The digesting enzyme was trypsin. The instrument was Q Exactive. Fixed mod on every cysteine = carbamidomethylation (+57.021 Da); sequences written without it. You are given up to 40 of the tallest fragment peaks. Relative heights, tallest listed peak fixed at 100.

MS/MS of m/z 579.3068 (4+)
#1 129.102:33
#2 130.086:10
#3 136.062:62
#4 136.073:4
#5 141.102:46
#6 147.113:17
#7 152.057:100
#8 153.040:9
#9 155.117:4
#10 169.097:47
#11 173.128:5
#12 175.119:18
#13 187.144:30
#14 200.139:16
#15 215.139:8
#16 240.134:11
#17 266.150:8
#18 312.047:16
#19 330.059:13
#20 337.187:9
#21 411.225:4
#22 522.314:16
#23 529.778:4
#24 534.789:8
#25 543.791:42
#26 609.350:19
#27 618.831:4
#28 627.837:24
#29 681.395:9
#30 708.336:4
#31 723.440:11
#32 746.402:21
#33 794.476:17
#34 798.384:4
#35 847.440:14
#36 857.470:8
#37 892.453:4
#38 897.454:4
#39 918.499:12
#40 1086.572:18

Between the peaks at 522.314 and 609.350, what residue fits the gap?
Between the peaks lies a gap of 87.036, matching serine (S), for which the residue mass is 87.032.

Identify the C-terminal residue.
Residue: arginine (R).

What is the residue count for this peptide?
Length: 22 residues.

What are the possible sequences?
{"AKS[Phospho]ELVLAPAPAPAATHSPLHR": "near certain, 99%"}

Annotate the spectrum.
175.119  y1
200.139  b2
240.134  internal APA
266.150  internal PAP
337.187  internal APAP
522.314  y4
534.789  y10-H2O++
543.791  y10++
609.350  y5
618.831  y12-H2O++
627.837  y12++
708.336  b6
723.440  b7-H3PO4
746.402  y6
794.476  b8-H3PO4
847.440  y7
892.453  b8
918.499  y8
1086.572  y10

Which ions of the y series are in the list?
y1, y4, y5, y6, y7, y8, y10 and y12.